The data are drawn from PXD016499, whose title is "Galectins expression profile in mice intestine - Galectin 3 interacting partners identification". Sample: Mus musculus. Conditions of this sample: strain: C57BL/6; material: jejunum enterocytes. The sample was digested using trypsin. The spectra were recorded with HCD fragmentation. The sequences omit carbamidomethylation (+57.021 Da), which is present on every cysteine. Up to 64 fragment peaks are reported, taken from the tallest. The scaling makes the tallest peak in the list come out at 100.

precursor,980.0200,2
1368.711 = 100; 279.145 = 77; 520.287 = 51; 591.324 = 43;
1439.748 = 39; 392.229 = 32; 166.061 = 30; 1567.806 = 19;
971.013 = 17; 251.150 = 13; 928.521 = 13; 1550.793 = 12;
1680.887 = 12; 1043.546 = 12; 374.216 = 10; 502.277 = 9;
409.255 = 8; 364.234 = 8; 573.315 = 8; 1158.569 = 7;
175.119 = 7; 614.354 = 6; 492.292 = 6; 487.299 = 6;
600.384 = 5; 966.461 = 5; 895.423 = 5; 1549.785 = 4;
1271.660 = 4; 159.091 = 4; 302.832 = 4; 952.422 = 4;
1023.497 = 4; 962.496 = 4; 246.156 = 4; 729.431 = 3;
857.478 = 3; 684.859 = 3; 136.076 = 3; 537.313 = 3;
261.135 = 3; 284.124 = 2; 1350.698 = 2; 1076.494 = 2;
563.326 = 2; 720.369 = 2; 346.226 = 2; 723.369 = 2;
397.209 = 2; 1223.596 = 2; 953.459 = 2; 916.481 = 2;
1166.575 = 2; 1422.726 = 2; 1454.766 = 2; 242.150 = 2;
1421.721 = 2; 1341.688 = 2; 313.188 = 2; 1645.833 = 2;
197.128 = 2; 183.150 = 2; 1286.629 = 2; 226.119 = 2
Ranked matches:
1. [Formyl]-HLLQAPLDDAQEILQAR (0.90)
Modified residues: formylation on the N-terminus
Chemical formula: C85H139N25O28
Mass error: +1.7 ppm
Share of listed intensity explained: 86%
Backbone bonds with an ion: 16 of 16
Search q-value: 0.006
From protein: Protein transport protein Sec23B (Sec23b, Q9D662)
Protein positions: 685-701
Species: Mus musculus
Precursor neutral mass: 1958.025 Da
Residues whose order the peaks leave open: none
Fragment matches: 166.061 b1, 175.119 y1, 242.150 internal LQ, 246.156 y2, 251.150 a2, 261.135 b2-H2O, 279.145 b2, 313.188 internal LQA, 364.234 a3, 374.216 y3, 392.229 b3, 397.209 internal APLD, 487.299 y4, 492.292 a4, 502.277 b4-H2O, 520.287 b4, 563.326 a5, 573.315 b5-H2O, 591.324 b5, 600.384 y5, 684.859 y12(2+), 729.431 y6, 857.478 y7, 916.481 b8, 928.521 y8, 971.013 prec-H2O(2+), 1043.546 y9, 1158.569 y10, 1271.660 y11, 1350.698 y12-H2O, 1368.711 y12, 1422.726 y13-NH3, 1439.748 y13, 1549.785 y14-H2O, 1567.806 y14, 1680.887 y15